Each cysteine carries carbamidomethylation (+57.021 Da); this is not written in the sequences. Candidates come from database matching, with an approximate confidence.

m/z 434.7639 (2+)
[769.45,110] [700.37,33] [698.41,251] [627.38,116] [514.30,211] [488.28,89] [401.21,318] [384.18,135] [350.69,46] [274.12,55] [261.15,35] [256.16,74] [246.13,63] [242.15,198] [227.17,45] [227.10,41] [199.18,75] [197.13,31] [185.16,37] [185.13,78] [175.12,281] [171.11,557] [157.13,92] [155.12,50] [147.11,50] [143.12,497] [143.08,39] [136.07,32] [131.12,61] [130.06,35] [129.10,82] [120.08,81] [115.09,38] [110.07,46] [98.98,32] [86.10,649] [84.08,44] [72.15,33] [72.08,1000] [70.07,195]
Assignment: VAALLPER, probability 0.99
Chemical formula: C39H69N11O11 | Error: -5.2 ppm | Share of listed intensity explained: 84% | Cleavages seen: 6 of 7 | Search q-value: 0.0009 | Precursor neutral mass: 867.513 Da
Ion assignments: [(72.08, "Imm-V"), (86.10, "Imm-L/I"), (171.11, "b_2"), (143.12, "a_2"), (401.21, "y_3"), (175.12, "y_1"), (698.41, "y_6"), (514.30, "y_4"), (242.15, "b_3"), (70.07, "Imm-P"), (384.18, "y_3-NH3"), (627.38, "y_5"), (769.45, "y_7"), (157.13, "int(AL-CO)"), (185.13, "int(AL)"), (199.18, "int(LL-CO)"), (256.16, "int(AAL)"), (227.17, "int(LL)"), (227.10, "int(PE)"), (143.08, "int(AA)"), (115.09, "int(AA-CO)")]

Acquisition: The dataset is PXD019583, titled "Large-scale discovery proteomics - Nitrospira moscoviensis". Taxon: Nitrospira moscoviensis. Conditions of this sample: run type: fraction series; strain: M-1; genome: NZ_CP011801.1; material: cells; medium: NOB mineral salts medium with nitrite; setting: membrane bioreactor, steady state; extract: soluble protein fraction, high pH reversed-phase fractionated; fraction: high pH fraction 4. For digestion, trypsin was used. What were the spectra measured on? Q Exactive.